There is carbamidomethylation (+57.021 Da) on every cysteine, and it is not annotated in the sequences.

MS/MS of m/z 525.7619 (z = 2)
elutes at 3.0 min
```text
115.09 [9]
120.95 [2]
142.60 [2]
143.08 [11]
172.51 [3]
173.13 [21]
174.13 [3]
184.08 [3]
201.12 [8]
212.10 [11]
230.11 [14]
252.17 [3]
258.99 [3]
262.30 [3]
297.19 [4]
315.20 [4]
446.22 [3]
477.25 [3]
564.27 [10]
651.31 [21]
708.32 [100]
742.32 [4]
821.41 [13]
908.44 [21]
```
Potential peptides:
  AASLGSSQSSR - 99%
Molecular formula: C40H71N15O18
Monoisotopic mass: 1049.5102 Da
Explained intensity: 86%
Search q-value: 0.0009
Precursor neutral mass: 1049.509 Da
Residues whose order the peaks leave open: S7-R11
What each peak is: a2 (115.09); b2 (143.08); internal SL-CO (173.13); internal SL (201.12); b3-H2O (212.10); b3 (230.11); y5 (564.27); y6 (651.31); y7 (708.32); y8 (821.41); y9 (908.44)

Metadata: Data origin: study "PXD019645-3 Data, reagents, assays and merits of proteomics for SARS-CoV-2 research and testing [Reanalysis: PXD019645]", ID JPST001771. Sample conditions: material: cells. Peptides were generated by digestion with trypsin. The data come from Orbitrap Fusion Lumos.